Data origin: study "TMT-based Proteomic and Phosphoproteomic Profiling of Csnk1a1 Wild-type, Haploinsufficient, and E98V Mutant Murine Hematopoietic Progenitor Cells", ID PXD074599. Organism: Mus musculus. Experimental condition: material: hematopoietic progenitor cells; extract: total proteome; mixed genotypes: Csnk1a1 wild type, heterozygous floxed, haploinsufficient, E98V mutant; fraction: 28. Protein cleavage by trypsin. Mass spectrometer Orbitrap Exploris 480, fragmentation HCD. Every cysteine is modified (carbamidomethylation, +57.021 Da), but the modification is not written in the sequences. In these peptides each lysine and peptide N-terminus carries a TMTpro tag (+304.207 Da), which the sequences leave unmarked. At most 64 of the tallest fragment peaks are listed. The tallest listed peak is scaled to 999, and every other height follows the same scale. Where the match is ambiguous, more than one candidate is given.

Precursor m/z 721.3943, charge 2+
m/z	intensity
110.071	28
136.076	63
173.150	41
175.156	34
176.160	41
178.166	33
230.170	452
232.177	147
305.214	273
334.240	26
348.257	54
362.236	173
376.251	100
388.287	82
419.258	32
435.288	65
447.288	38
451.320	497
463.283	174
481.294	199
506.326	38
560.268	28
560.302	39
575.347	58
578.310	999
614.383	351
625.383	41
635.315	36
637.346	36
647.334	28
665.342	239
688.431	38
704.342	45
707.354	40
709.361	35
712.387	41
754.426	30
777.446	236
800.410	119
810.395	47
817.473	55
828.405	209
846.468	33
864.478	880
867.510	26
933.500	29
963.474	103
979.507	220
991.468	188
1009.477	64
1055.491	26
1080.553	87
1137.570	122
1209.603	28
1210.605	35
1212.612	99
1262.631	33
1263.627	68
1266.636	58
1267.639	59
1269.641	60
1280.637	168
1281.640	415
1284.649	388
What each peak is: 451.32 y1 | 614.38 y2 | 777.45 y3 | 864.48 y4 | 979.51 y5 | 1080.55 y6 | 362.24 b1 | 463.28 b2 | 578.31 b3 | 665.34 b4 | 828.41 b5 | 991.47 b6 | 846.47 y4-H2O | 560.30 b3-H2O | 647.33 b4-H2O | 810.40 b5-H2O | 334.24 a1 | 435.29 a2 | 637.35 a4 | 800.41 a5 | 963.47 a6 | 712.39 precursor-H2O 2+ | 136.08 immonium Y | 305.21 whole tag
ID: GTN(deam)SYYK [0.99]
PTMs: deamidation on N3
Formula: C53[13C]14H102N10[15N]4O20
Calculated mass: 1440.7746 Da
Explained intensity: 60%
Bonds covered: 6 of 6
Species: Mus musculus
Observed mass: 1440.774 Da